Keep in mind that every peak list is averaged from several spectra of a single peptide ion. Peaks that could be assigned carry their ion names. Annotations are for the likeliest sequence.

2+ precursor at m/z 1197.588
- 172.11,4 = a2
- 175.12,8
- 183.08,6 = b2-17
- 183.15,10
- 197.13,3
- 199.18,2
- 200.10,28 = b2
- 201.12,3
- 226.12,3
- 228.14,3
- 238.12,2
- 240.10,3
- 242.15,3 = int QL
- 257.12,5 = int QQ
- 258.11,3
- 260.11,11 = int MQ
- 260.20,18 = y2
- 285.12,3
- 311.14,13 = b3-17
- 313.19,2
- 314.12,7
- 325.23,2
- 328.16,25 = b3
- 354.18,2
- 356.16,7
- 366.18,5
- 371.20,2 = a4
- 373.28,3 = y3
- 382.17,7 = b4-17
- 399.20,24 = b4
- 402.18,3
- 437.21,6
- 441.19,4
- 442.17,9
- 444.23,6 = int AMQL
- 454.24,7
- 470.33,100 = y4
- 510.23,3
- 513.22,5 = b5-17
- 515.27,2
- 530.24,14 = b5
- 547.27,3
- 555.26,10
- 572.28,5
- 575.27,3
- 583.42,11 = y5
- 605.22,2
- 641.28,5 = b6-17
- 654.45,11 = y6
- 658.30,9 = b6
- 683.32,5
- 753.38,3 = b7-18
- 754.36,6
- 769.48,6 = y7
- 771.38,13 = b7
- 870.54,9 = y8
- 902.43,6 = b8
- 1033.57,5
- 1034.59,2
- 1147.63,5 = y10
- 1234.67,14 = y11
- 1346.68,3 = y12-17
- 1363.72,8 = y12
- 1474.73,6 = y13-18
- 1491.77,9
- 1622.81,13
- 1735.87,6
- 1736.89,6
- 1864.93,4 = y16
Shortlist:
1. AQQAMQLMQ[Deamidated]ESNYTDALPLLK [75%]
2. AQQAMQLMQESN[Deamidated]YTDALPLLK [15%]
Positional isomers that this scan does not fully resolve.
Source protein: Chaperedoxin (cnoX, P77395)
Location: 118-138

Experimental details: The sample analysed here came from Escherichia coli. Fragmentation = HCD.